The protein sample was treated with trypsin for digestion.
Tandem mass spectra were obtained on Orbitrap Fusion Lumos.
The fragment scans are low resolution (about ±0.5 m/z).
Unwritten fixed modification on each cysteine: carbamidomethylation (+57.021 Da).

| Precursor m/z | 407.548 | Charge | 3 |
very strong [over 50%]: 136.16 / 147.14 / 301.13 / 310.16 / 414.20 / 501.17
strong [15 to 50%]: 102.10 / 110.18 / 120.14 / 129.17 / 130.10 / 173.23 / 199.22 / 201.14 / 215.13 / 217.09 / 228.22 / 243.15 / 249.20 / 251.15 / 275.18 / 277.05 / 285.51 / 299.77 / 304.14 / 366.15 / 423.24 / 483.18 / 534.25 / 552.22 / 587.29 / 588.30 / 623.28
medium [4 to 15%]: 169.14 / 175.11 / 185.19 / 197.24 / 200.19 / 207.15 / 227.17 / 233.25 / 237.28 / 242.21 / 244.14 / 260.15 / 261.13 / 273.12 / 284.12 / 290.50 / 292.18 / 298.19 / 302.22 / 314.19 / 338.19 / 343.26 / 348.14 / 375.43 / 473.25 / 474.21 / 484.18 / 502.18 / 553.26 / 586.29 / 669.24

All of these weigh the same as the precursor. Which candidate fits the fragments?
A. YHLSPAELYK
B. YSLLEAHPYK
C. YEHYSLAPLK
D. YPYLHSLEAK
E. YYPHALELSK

Candidate A: YHLSPAELYK. Totals of matched b and y ions: 13 for A, 4 for B, 4 for C, 3 for D and 1 for E.

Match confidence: secure, 99%
Peaks accounted for:
b4	501.17
b2	301.13
y1	147.14
y2	310.16
immonium Y	136.16
b3	414.20
y1-H2O	129.17
b4-H2O	483.18
y4	552.22
y3	423.24
b5++	299.77
immonium H	110.18
b4++	251.15
y5	623.28
b4 iso1	502.18
y2-H2O	292.18
a4	473.25
a2	273.12
y4 iso1	553.26
b6	669.24
b4-H2O iso1	484.18